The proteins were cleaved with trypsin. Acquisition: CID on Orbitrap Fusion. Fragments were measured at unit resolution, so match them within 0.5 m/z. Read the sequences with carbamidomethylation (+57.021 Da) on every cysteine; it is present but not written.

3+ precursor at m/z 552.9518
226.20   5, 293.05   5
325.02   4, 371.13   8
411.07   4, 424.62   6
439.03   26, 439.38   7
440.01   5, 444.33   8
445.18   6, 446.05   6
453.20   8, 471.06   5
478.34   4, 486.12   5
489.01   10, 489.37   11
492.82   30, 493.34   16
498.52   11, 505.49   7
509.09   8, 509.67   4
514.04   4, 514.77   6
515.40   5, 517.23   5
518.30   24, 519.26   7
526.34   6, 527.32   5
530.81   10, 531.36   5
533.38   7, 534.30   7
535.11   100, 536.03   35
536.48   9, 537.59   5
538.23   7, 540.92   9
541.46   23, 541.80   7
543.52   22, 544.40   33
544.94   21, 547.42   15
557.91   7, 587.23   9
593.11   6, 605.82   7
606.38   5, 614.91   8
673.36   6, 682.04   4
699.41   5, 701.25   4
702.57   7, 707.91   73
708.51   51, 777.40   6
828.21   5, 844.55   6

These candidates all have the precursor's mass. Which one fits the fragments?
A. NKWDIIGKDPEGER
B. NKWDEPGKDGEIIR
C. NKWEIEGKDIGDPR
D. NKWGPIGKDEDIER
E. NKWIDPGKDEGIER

NKWDEPGKDGEIIR, listed as B. Matching b and y ions: 8 for A, 11 for B, 5 for C, 6 for D and 4 for E.

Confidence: confident, 99%
Peaks accounted for: y8++ (444.33); y9++ (492.82); b4+ (544.40); p-H2O+++ (547.42); y5+ (587.23); y11++ (614.91); b5+ (673.36); y6+ (702.57); y12++ (707.91)